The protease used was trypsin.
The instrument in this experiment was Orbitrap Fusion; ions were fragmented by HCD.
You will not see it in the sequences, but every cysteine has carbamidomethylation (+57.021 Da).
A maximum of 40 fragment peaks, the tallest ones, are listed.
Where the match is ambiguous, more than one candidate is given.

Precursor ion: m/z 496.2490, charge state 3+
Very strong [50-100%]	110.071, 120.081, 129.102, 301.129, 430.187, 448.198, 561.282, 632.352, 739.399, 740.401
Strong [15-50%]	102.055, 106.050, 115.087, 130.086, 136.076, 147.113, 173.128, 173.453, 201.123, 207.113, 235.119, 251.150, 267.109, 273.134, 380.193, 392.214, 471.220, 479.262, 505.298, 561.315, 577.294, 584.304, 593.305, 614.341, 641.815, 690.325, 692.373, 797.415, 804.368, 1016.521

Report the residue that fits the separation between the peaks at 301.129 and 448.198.
The separation is 147.069, consistent with phenylalanine (F) at residue mass 147.068.

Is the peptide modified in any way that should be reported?
None to report.

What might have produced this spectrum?
HYFLEGGVLHEVS
Confidence in the match: 99%

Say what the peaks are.
immonium H 110.07, b3 448.20, b4 561.28, b2 301.13, immonium F 120.08, b3-H2O 430.19, y7 740.40, y1 106.05, LHE internal 380.19, LH internal 251.15, immonium Y 136.08, b9 1016.52, immonium E 102.06, y5 584.30, a2 273.13, HE internal 267.11, b7 804.37, y4 471.22, b11^2+ 641.82, b10^2+ 577.29, y8 797.42, VLHE internal 479.26, b5 690.33

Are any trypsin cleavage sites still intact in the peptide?
Missed cleavages: none.